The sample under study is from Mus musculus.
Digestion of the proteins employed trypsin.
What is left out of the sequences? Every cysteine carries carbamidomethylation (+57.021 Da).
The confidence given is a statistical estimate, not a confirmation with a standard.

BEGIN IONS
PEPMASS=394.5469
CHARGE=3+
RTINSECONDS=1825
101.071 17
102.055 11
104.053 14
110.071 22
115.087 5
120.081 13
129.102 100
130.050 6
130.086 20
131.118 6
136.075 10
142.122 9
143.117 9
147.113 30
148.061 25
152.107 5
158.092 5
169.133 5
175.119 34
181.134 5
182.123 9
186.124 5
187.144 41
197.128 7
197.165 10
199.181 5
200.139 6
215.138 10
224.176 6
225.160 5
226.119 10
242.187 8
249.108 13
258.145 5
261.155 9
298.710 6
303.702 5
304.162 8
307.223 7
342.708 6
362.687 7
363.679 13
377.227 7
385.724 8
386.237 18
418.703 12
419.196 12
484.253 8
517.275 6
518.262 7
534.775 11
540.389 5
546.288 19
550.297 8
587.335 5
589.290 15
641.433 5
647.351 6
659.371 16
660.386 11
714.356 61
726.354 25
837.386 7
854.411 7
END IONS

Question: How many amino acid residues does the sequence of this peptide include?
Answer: It contains 10 residues.

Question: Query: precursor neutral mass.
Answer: Neutral mass = 3 × (m/z − 1.00728) = 1180.619 Da.

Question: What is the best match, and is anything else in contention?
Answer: LTLQHANQEK
Posterior probability: 0.99

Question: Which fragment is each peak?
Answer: 101.071: imm Q, 102.055: imm E, 110.071: imm H, 129.102: y1-H2O, 130.086: y1-NH3, 147.113: y1, 187.144: a2, 197.128: b2-H2O, 215.138: b2, 258.145: y2-H2O, 363.679: y6^2, 418.703: y7-H2O^2, 419.196: y7-NH3^2, 484.253: y8^2, 518.262: y4, 534.775: y9^2, 589.290: y5, 647.351: b6-NH3, 726.354: y6, 837.386: y7-NH3, 854.411: y7

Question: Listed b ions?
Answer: b2.

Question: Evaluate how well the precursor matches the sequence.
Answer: Computed m/z 394.5473, giving -1.0 ppm error.